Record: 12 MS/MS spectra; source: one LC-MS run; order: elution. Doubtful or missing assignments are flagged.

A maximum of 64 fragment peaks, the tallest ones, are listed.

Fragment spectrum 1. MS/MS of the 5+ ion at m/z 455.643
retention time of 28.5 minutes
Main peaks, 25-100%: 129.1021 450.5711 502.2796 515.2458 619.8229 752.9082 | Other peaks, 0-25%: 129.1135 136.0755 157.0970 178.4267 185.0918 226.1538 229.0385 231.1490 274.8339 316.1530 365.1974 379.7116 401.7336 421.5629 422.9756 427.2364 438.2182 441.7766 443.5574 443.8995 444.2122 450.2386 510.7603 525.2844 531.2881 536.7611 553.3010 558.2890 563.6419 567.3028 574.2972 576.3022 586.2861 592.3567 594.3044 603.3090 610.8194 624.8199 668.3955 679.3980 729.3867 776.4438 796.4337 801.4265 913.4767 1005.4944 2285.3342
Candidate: KEN[+0.9840]AAAPSPVRAPAPSPAKEER - 85%; else anything else - 15%
Backbone bonds with an ion: 7 of 21
Explained peaks:
502.2796 y14(3+)
752.9082 y14(2+)
515.2458 b5
531.2881 y15(3+)
365.1974 y6(2+)
586.2861 b6
796.4337 y15(2+)
563.6419 y16(3+)
729.3867 y6
592.3567 int. PVRAPA
444.2122 b4
558.2890 a6
450.2386 int. PAPSP
129.1135 imm(R)
913.4767 y8

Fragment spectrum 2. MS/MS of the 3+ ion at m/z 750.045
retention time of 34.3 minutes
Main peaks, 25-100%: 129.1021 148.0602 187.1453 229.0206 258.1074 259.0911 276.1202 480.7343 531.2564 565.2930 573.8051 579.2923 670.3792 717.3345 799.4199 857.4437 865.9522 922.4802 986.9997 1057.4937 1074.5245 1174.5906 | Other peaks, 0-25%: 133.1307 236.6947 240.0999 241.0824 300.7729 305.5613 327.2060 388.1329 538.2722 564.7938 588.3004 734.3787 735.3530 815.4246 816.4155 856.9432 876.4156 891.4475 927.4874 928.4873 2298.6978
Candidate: KTETQEKN[+0.9840]TLPTKETIEQE - 95%
Backbone bonds with an ion: 11 of 18
Explained peaks:
1074.5245 y9
258.1074 y2-H2O
148.0602 y1
1174.5906 b10
259.0911 y2-NH3
670.3792 int. PTKETI
717.3345 b6
1057.4937 y9-NH3
480.7343 b8(2+)
986.9997 b17(2+)
276.1202 y2
531.2564 b9(2+)
922.4802 b16(2+)
857.4437 b15-NH3(2+)
865.9522 b15(2+)
579.2923 b10-NH3(2+)
876.4156 y7
815.4246 b14(2+)
588.3004 b5
856.9432 b15-H2O(2+)
388.1329 y3-NH3

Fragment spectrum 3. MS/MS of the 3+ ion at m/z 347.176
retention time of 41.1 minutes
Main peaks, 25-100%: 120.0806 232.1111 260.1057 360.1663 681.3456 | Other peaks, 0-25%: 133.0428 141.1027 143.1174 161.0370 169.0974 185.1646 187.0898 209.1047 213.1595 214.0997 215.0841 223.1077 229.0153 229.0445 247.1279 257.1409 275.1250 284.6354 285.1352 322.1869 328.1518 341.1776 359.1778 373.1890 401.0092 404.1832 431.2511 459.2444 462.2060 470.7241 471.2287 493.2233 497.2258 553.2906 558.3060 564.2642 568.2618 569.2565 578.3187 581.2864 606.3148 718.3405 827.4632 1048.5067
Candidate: VC[+57.0215]VLAHHFG - 99%
Backbone bonds with an ion: 7 of 8
Explained peaks:
232.1111 a2
360.1663 y3
120.0806 imm(F)
681.3456 y6
260.1057 b2
568.2618 y5
497.2258 y4
133.0428 imm(C(cam))
275.1250 int. HH
322.1869 int. LAH
285.1352 int. HF
459.2444 int. LAHH
223.1077 y2
185.1646 int. VL-CO
341.1776 y6(2+)
373.1890 int. C[+57.0215]VL
284.6354 y5(2+)
471.2287 y8(2+) isotope
359.1778 b3
470.7241 y8(2+)
257.1409 int. HF-CO
209.1047 int. AH
247.1279 int. HH-CO
213.1595 int. VL

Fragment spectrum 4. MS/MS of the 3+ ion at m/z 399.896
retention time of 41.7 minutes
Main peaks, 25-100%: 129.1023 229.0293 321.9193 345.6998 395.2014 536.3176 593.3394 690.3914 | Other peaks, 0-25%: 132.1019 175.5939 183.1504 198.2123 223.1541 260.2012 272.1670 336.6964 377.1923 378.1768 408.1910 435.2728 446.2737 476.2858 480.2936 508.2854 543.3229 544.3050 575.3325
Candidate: KEHIPGTLRF - 99%
Backbone bonds with an ion: 5 of 9
Explained peaks:
593.3394 y5
690.3914 y6
345.6998 y6(2+)
395.2014 b3
536.3176 y4
508.2854 b4
480.2936 a4
377.1923 b3-H2O
378.1768 b3-NH3
336.6964 y6-H2O(2+)
435.2728 y3
575.3325 y5-H2O

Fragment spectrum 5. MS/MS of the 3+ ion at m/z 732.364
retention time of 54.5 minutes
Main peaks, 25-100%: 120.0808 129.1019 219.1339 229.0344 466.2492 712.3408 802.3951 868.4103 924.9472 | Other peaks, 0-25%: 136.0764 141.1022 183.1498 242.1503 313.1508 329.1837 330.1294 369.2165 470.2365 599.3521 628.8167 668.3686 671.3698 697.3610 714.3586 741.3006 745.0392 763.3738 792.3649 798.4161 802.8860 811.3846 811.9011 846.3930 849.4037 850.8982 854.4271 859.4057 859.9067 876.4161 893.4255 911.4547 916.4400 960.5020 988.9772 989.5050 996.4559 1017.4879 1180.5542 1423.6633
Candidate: no peptide assigned

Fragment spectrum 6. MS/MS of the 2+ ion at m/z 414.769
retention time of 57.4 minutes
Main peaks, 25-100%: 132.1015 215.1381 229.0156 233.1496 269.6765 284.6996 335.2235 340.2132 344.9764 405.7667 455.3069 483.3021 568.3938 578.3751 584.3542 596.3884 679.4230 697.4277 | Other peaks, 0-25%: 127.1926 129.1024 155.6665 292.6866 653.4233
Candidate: GGRVLITL - 60%; else RLVNITI - 15%; else anything else - 25%
Explained peaks, taking the likeliest candidate:
596.3884 b6
132.1015 y1
233.1496 y2
568.3938 a6
679.4230 b7-H2O
697.4277 b7
483.3021 b5
215.1381 y2-H2O
455.3069 a5
340.2132 b7-H2O(2+)
405.7667 parent-H2O(2+)
578.3751 b6-H2O

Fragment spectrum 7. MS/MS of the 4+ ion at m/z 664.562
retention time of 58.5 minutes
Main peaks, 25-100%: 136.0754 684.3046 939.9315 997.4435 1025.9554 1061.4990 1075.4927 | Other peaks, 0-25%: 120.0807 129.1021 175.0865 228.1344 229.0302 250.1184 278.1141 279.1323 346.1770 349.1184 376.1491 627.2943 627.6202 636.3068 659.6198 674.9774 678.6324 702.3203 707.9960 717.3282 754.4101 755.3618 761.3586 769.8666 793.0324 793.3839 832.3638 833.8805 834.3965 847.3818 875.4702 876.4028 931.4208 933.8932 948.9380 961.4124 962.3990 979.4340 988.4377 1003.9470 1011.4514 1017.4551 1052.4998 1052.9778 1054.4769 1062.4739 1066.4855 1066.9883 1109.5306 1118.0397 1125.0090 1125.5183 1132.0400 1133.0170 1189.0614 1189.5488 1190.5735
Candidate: KNDVC[+57.0215]RPGRYYEQPDN[+0.9840]GVLNYP - 90%
Backbone bonds with an ion: 9 of 21
Explained peaks:
136.0754 imm(Y)
1025.9554 b17(2+)
1075.4927 b18(2+)
684.3046 b17(3+)
997.4435 b16(2+)
939.9315 b15(2+)
279.1323 y2
717.3282 b18(3+)
1132.0400 b19(2+)
228.1344 int. LN
1189.0614 b20(2+)
833.8805 b13(2+)
1017.4551 b17-NH3(2+)
250.1184 int. NY-CO
931.4208 b15-NH3(2+)
1066.9883 b18-NH3(2+)
769.8666 b12(2+)
793.0324 b20(3+)
278.1141 int. NY
376.1491 y3-NH3
1066.4855 b18-H2O(2+)
988.4377 b16-H2O(2+)
761.3586 b12-NH3(2+)
755.3618 b6-H2O
1011.4514 y17-NH3(2+)
847.3818 b21(3+)

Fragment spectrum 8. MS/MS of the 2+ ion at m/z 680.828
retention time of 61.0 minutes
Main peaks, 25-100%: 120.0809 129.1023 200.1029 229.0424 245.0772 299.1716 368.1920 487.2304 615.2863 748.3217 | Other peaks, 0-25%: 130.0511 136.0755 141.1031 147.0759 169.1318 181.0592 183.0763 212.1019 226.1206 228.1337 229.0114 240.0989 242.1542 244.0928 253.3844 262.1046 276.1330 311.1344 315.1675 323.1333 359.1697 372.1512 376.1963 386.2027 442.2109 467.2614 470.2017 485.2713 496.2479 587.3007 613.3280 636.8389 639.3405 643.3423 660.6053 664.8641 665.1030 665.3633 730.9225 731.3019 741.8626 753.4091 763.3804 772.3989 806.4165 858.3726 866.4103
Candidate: AQVSVQPNFQQD - 99%
Backbone bonds with an ion: 6 of 11
Explained peaks:
200.1029 b2
748.3217 y6
368.1920 b4-H2O
120.0809 imm(F)
487.2304 int. QPNF
245.0772 y2-NH3
299.1716 b3
615.2863 int. PNFQQ
467.2614 b5-H2O
386.2027 b4
262.1046 y2
183.0763 b2-NH3
359.1697 int. PNF
731.3019 y6-NH3
244.0928 y2-H2O
212.1019 int. PN
372.1512 y3-H2O
858.3726 y7-H2O
485.2713 b5
276.1330 int. FQ
806.4165 b8-H2O
315.1675 int. QVS
228.1337 int. QV
613.3280 b6
226.1206 int. QP

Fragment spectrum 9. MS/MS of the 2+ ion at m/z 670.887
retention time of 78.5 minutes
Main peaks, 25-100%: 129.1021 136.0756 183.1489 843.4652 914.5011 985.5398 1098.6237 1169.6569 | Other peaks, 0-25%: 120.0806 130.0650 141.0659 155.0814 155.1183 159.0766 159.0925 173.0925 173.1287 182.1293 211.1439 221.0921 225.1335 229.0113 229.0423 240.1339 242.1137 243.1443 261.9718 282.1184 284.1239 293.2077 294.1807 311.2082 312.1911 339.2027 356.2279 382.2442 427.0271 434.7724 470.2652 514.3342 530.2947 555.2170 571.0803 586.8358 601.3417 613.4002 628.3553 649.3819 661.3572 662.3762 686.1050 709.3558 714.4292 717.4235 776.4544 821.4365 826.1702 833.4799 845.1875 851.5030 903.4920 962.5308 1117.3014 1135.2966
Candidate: [+43.0058]-KALAAELNQLRA - 90%
Backbone bonds with an ion: 7 of 11
Explained peaks:
985.5398 y9
914.5011 y8
843.4652 y7
1098.6237 y10
1169.6569 y11
714.4292 y6
662.3762 parent-NH3(2+)
601.3417 y5
243.1443 b2
356.2279 b3
225.1335 b2-H2O
339.2027 b3-NH3

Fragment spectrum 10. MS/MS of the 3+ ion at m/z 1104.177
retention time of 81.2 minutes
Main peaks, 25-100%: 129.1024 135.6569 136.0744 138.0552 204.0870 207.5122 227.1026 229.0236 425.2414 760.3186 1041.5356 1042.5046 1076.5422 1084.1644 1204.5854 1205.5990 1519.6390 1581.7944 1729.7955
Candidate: KLLNQEEGEYYNVPIPEGDEEGNM[+15.9949]ELRQ via the M+1 peak - 55%; else anything else - 45%
Explained peaks:
760.3186 y13(2+)
1519.6390 y13
136.0744 imm(Y)
1729.7955 y15
1041.5356 b9
1205.5990 b10 isotope
1204.5854 b10

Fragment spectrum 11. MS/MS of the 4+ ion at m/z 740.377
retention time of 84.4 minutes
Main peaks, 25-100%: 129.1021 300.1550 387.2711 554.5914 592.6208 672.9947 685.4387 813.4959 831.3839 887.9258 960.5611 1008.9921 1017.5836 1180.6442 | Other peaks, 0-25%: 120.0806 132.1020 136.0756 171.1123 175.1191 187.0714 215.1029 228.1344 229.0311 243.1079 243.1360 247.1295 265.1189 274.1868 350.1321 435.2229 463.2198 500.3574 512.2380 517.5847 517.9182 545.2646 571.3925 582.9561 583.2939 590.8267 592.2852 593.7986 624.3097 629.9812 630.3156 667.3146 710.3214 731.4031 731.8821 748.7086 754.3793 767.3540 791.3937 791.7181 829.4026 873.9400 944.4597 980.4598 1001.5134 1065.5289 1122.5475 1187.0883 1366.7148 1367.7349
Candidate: KNPPSARN[+0.9840]GGHETDAQILELNQQLVDL - 75%; else KN[+0.9840]PPSARNGGHETDAQILELNQQLVDL - 15%; else anything else - 10%
Explained peaks, taking the likeliest candidate:
554.5914 b16(3+)
887.9258 b17(2+)
831.3839 b16(2+)
672.9947 b19(3+)
592.6208 b17(3+) isotope
1008.9921 b19(2+)
592.2852 b17(3+)
630.3156 b18(3+) isotope
247.1295 y2
767.3540 b15(2+)
1065.5289 b20(2+)
944.4597 b18(2+)
629.9812 b18(3+)
1122.5475 b21(2+)
132.1020 y1
791.3937 b22(3+)
748.7086 b21(3+)
624.3097 int. PPSARN[+0.9840]

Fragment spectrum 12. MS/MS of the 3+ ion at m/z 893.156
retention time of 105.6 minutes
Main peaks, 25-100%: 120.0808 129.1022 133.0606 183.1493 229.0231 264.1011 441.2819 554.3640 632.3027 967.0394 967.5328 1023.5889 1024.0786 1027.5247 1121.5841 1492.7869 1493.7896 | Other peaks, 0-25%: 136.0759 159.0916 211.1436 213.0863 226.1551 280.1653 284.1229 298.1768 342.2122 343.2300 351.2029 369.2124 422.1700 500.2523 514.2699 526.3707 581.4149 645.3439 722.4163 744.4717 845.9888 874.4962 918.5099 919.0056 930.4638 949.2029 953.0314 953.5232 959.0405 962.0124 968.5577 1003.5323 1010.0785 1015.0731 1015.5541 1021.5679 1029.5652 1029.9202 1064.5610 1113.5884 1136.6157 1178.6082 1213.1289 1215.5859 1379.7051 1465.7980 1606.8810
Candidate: KAAAVLPVLDLAQRQN[+0.9840]GWLPISAMN - 80%; else anything else - 20%
Explained peaks:
554.3640 b6
1023.5889 b19(2+)
967.5328 b18(2+) isotope
632.3027 y6
133.0606 y1
264.1011 y2
967.0394 b18(2+)
441.2819 b5
369.2124 int. PISA
280.1653 int. PIS-H2O
422.1700 y4
298.1768 int. PIS
526.3707 a6
1015.0731 b19-NH3(2+)
342.2122 b4
159.0916 imm(W)
500.2523 int. PISAM

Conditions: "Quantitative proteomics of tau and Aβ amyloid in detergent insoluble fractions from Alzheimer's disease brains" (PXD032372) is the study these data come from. The sample was taken from Homo sapiens. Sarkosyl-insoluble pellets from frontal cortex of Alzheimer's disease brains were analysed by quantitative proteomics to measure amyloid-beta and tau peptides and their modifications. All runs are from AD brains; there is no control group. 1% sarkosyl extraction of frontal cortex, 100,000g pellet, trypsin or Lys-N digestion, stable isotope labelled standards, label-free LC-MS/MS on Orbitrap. Enzymatic digestion was performed using Lys-N. Instrument and fragmentation method: Orbitrap Eclipse, HCD.